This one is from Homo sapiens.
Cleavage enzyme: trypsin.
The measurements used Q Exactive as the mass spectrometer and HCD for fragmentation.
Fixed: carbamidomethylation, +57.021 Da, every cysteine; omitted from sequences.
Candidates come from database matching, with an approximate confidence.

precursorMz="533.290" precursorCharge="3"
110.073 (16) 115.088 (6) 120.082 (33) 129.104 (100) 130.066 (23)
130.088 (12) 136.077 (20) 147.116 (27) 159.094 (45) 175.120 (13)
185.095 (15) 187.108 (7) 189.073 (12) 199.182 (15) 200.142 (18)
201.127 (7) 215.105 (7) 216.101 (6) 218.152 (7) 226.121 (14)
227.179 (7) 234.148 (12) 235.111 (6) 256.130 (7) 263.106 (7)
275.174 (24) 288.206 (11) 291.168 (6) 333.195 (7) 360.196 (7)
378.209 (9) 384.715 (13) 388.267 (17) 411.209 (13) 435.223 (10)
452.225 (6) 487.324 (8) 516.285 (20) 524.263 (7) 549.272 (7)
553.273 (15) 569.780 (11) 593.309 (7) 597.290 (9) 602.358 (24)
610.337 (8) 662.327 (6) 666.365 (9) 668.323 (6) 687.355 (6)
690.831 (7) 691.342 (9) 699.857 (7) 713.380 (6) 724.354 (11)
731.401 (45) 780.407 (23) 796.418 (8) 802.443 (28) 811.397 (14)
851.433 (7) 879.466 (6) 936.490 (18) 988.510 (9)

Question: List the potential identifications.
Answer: AKPQGQWAEN(+0.98)VLGAK
ID confidence: confident, 99%

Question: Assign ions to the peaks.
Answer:
y1-18: 129.104
y7: 731.401
Imm-W: 159.094
y8: 802.443
y1: 147.116
y6: 602.358
y3: 275.174
b2: 200.142
y4: 388.267
y1-17: 130.088
y13-17^2: 691.342
y9: 988.510
b11-17^2: 597.290
b6: 610.337
b7: 796.418
y5: 487.324
b6-17: 593.309
y13^2: 699.857
y2-17: 201.127
y2: 218.152
y7-18: 713.380
int PQGQWA: 668.323